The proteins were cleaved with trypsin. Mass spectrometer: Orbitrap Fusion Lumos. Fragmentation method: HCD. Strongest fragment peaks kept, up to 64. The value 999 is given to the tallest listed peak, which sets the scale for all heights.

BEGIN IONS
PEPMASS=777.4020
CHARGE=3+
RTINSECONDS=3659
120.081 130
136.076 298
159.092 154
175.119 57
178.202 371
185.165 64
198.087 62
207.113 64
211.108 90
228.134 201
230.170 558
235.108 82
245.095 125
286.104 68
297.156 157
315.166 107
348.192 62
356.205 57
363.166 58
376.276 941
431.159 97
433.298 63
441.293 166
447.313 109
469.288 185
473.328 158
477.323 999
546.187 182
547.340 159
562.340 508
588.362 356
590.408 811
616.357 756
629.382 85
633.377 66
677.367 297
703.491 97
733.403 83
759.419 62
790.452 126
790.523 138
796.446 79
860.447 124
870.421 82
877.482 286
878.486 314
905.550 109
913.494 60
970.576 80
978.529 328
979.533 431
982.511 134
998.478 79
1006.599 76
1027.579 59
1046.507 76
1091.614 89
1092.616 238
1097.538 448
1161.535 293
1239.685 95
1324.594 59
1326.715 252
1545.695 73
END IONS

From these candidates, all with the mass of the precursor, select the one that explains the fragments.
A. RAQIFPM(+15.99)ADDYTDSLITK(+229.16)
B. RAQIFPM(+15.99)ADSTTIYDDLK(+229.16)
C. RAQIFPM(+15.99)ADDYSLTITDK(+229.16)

Which one? A, RAQIFPM(+15.99)ADDYTDSLITK(+229.16). For the b and y ions, the match counts are 14 for A, 6 for B and 9 for C.

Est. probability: 0.98
Marked peaks:
mz,ion
376.276,y1
477.323,y2
590.408,y3
703.491,y4
790.523,y5
905.550,y6
1006.599,y7
356.205,b3
469.288,b4
616.357,b5
860.447,b7
1046.507,b9
1161.535,b10
1324.594,b11
796.446,b7-CH4SO
982.511,b9-CH4SO
1097.538,b10-CH4SO
441.293,a4
588.362,a5
431.159,internal PM(+15.99)AD
546.187,internal PM(+15.99)ADD
120.081,imm. F
136.076,imm. Y
230.170,whole tag